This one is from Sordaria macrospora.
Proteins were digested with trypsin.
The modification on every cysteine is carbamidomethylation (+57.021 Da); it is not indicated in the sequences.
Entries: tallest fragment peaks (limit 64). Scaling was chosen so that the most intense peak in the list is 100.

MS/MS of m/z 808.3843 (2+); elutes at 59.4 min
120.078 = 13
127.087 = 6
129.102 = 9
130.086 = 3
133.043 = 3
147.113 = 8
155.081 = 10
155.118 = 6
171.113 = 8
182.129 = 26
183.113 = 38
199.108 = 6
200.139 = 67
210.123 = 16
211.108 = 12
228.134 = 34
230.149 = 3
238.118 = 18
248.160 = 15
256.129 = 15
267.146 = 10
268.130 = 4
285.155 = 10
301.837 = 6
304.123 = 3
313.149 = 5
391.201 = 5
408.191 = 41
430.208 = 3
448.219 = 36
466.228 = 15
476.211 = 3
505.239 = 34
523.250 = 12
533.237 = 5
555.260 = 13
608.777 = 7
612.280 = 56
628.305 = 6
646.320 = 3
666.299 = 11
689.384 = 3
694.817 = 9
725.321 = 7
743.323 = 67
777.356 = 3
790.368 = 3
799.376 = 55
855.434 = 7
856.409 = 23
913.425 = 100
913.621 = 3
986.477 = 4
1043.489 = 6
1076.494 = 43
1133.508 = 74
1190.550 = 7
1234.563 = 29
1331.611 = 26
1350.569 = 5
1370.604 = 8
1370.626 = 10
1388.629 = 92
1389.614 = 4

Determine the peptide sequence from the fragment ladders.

Given a precursor m/z of 808.3843 and a charge of 2+, the neutral mass equals 1614.754 Da.

y ladder (C-terminus first), start = water + proton (19.018):
y1 147.113: +128.095 = K
y2 248.160: +101.047 = T
y3 408.191: +160.031 = C(+57.02)
y4 555.260: +147.069 = F
y5 612.280: +57.020 = G
y6 743.323: +131.043 = M
y7 856.409: +113.086 = L/I
y8 913.425: +57.016 = G
y9 1076.494: +163.069 = Y
y10 1133.508: +57.014 = G
y11 1234.563: +101.055 = T
y12 1331.611: +97.048 = P
y13 1388.629: +57.018 = G
End of the y ladder to MH+: 227.13 = possibly A + R, or L/I + N, or Q + V

b ladder, starting at 1.007 for a proton, read from the N-terminus:
b2 228.134: +227.127 = possibly A + R, or L/I + N, or Q + V
b3 285.155: +57.021 = G

Reading, N- to C-terminus: [227.127]GPTGYGLMGFCTK (unresolved stretches are given as masses). Any L could be I.

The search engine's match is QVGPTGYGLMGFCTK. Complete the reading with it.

The gap of 227.127 is QV, calculated 227.127.
Peptide mass: 1614.753 Da (calculated).

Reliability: 0.99
Matched peaks: 913.43 is y8, 1388.63 is y13, 1133.51 is y10, 743.32 is y6, 200.14 is a2, 612.28 is y5, 799.38 is precursor-H2O^2, 1076.49 is y9, 408.19 is y3, 228.13 is b2, 1234.56 is y11, 1331.61 is y12, 856.41 is y7, 238.12 is internal GPT-H2O, 210.12 is b2-H2O, 248.16 is y2, 466.23 is b5-NH3, 256.13 is internal GPT, 555.26 is y4, 120.08 is imm F, 211.11 is b2-NH3, 523.25 is b6-NH3, 155.08 is internal GP, 1370.63 is y13-H2O, 285.16 is b3, 267.15 is b3-H2O, 694.82 is y13^2, 129.10 is y1-H2O, 171.11 is internal GL, 147.11 is y1, 608.78 is y11-H2O^2, 1190.55 is b12-H2O, 855.43 is b9-H2O, 127.09 is internal GP-CO, 1043.49 is b11-H2O, 199.11 is internal PT, 313.15 is internal GPTG, 268.13 is b3-NH3, 986.48 is b10-H2O, 230.15 is y2-H2O, 133.04 is imm C(cam), 476.21 is internal PTGYG, 130.09 is y1-NH3